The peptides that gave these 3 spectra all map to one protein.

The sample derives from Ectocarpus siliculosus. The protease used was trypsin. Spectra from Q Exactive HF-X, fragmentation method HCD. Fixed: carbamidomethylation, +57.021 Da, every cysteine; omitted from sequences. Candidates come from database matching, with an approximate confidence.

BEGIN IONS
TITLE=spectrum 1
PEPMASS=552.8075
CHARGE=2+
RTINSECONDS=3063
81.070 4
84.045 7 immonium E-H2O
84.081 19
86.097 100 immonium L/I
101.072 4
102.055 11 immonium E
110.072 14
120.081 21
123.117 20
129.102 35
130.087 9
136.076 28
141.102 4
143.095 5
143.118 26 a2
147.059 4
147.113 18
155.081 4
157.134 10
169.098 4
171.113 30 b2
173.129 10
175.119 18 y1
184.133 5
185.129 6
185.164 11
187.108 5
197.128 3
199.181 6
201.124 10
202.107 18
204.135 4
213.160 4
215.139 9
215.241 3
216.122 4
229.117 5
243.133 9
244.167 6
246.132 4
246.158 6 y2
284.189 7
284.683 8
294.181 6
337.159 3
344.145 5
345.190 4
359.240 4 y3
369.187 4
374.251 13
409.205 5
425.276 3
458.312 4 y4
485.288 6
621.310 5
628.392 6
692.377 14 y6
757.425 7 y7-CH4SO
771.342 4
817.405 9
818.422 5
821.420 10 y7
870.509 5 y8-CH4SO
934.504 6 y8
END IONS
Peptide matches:
#1 VALESM(ox)VLAR: 99%

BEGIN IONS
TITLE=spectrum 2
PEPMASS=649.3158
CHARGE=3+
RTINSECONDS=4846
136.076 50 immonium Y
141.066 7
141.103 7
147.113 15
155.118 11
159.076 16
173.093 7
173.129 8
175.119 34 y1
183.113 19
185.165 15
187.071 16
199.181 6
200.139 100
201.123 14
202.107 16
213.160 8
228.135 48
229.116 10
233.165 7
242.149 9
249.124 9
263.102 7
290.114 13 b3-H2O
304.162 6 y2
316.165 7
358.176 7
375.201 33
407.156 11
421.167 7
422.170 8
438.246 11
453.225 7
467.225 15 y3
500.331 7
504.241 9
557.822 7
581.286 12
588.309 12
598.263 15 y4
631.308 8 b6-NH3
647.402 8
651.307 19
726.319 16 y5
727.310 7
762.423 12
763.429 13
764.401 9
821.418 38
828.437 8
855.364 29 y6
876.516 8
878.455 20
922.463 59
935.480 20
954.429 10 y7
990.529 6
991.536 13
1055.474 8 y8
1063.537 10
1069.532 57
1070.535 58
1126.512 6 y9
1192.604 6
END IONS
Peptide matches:
#1 GSYLNITAATVEQMYER: 99%

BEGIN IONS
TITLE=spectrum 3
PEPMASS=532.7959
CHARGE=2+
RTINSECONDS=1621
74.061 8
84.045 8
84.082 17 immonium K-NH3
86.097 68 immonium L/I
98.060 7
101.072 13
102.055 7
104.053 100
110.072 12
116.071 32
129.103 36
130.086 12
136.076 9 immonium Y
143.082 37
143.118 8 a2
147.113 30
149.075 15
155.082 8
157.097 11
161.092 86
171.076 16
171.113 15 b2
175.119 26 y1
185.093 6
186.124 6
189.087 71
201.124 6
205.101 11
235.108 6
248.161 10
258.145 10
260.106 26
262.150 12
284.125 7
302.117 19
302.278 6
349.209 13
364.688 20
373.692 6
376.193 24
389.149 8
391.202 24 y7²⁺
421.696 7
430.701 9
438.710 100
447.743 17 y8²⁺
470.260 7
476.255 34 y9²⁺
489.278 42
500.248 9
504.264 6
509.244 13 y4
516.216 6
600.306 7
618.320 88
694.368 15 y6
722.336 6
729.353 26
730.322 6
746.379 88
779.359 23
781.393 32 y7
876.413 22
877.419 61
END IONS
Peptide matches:
#1 LGLSGKNYGR: 99%
Looks chimeric with: STMQELNSR, charge 2, m/z 533.25; its peaks: 189.087 (b2), 262.150 (y2), 376.193 (y3), 489.278 (y4), 618.320 (y5), 746.379 (y6), 877.419 (y7)

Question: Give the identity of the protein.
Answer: Ribulose bisphosphate carboxylase large chain (rbcL, P24313).

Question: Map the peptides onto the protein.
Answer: LGLSGKNYGR (182-191), GSYLNITAATVEQMYER (241-257), VALESMVLAR (425-434).

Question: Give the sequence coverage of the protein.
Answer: They account for 37 of the protein's 488 residues (8%).